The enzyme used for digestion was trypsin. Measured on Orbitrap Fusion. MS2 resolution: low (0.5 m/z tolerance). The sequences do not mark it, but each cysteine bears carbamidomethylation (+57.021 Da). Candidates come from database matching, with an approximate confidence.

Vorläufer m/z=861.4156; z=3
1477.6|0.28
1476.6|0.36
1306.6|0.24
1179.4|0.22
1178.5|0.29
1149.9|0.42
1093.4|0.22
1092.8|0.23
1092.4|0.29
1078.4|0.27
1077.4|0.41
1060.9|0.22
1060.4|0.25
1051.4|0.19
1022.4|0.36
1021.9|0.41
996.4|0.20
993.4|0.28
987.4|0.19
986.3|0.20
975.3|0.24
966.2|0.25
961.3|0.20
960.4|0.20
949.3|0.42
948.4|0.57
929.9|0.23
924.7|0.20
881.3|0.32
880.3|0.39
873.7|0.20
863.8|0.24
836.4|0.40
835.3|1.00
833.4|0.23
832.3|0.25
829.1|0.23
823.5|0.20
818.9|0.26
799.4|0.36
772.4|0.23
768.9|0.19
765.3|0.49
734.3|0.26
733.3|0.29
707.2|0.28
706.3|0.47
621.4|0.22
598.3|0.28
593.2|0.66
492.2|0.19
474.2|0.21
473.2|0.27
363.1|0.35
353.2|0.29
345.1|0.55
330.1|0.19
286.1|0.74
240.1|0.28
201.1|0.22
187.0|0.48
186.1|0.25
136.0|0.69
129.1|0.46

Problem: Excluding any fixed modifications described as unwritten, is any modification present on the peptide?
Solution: Yes. To be listed: oxidation on M12.

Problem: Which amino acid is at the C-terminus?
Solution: R, that is, arginine.

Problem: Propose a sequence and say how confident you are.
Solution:
#1 EGVISLEEGKSM(ox)QTELEITEGMR, 99%

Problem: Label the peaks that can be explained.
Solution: 187.0 b2; 286.1 b3; 345.1 y3-H2O; 363.1 y3; 492.2 y4; 593.2 y5; 706.3 y6; 707.2 y6 M+1; 799.4 y21+++; 835.3 y7; 836.4 y7 M+1; 863.8 y15++; 929.9 b17-H2O++; 948.4 y8; 949.3 y8 M+1; 1060.4 y9-NH3; 1077.4 y9; 1078.4 y9 M+1; 1092.4 y19++; 1178.5 y10; 1179.4 y10 M+1; 1306.6 y11

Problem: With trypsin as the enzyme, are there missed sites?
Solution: 1, C-terminal to K10.